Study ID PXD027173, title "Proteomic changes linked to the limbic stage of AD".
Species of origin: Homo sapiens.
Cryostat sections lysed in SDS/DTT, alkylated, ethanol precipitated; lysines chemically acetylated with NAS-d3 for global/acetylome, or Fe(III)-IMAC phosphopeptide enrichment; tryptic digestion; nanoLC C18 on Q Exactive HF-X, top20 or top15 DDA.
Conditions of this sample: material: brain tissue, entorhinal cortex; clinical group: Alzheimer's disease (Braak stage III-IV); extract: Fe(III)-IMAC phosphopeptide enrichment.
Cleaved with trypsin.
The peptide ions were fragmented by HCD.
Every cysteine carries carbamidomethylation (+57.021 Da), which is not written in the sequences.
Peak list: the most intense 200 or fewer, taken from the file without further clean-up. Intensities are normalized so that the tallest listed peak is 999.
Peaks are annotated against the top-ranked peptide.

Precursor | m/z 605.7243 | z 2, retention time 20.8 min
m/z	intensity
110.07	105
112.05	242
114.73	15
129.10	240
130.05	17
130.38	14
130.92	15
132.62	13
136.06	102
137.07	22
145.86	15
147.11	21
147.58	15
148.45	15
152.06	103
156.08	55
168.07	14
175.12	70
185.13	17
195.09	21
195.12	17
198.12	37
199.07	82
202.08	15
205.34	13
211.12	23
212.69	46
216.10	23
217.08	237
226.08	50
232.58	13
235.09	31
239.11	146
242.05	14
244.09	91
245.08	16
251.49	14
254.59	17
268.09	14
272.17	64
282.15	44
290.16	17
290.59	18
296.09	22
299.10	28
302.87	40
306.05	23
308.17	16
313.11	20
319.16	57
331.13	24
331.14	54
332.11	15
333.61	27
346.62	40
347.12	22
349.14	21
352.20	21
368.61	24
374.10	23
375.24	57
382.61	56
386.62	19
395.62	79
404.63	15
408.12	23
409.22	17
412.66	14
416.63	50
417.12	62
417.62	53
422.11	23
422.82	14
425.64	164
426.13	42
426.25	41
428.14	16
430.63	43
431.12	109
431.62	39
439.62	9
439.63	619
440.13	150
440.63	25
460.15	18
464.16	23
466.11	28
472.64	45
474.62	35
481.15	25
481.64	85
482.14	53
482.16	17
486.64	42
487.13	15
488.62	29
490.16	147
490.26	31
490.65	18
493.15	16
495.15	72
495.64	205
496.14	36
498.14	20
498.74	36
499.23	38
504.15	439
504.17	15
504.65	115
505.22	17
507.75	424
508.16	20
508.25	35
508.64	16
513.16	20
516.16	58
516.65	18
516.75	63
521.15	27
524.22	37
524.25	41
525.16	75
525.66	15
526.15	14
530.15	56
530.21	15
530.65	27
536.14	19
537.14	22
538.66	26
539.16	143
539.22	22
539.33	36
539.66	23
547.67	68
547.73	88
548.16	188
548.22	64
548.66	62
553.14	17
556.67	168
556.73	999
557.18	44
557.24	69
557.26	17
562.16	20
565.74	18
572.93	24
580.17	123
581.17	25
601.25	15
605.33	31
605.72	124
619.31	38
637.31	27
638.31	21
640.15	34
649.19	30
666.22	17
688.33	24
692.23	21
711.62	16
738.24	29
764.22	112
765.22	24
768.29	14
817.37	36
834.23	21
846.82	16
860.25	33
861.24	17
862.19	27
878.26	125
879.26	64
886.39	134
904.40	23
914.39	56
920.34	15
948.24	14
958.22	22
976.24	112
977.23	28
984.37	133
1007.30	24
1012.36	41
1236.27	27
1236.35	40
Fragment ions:
- prec-H3PO4++, 556.73
- y8-H3PO4, 984.37
- prec++, 605.72
- y1, 175.12
- prec-H3PO4++ 13C, 557.24
- y3, 375.24
- y5, 619.31
- b2-H3PO4, 198.12
- y7-H3PO4, 817.37
- y4, 490.26
- b6-H3PO4, 738.24
- y6-H3PO4, 688.33
- b3-NH3, 408.12
- y6-H2O, 768.29
Best candidate: KS(ph)ES(ph)EDSIR
Confidence: 99%
Formula: C41H73N13O25P2
Calculated monoisotopic mass: 1209.4316 Da
Share of listed intensity explained: 16%
Bond coverage: 4 of 8
Neutral mass: 1209.434 Da